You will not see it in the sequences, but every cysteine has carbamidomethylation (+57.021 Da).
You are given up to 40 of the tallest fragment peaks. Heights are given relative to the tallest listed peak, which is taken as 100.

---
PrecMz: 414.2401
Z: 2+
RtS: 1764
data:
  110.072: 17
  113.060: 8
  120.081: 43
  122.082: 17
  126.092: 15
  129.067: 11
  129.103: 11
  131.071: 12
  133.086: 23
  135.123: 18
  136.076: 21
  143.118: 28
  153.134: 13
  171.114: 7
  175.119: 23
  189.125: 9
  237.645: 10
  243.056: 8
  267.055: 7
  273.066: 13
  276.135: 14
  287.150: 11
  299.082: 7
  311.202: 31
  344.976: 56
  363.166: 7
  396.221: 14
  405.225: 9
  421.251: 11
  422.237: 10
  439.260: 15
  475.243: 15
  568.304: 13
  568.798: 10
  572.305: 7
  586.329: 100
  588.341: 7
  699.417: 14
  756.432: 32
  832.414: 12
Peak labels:
m/z 153.134: y1
m/z 311.202: y3
m/z 439.260: y4
m/z 586.329: y5
m/z 699.417: y6
m/z 756.432: y7
m/z 129.067: b2
m/z 135.123: y1-H2O
m/z 421.251: y4-H2O
m/z 422.237: y4-NH3
m/z 363.166: internal-FQS
m/z 120.081: imm F
Possible identities:
* AGIFQSAK[+6.0201], probability 99%
Mods: a heavy SILAC label on K8
Precursor mass error: +1.5 ppm
Bond coverage: 6 of 7
Measured neutral mass: 826.466 Da

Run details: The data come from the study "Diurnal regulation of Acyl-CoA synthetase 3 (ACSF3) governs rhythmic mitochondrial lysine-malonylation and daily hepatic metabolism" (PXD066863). The sample was taken from Mus musculus. The sample: material: liver; genotype: Acsf3 knockdown (sh-Acsf3); time: 21 hour; extract: anti-malonyl-lysine antibody enrichment; spike-in: heavy SILAC liver reference mix. Protease: trypsin. Run on Orbitrap Exploris 480, fragmented with HCD.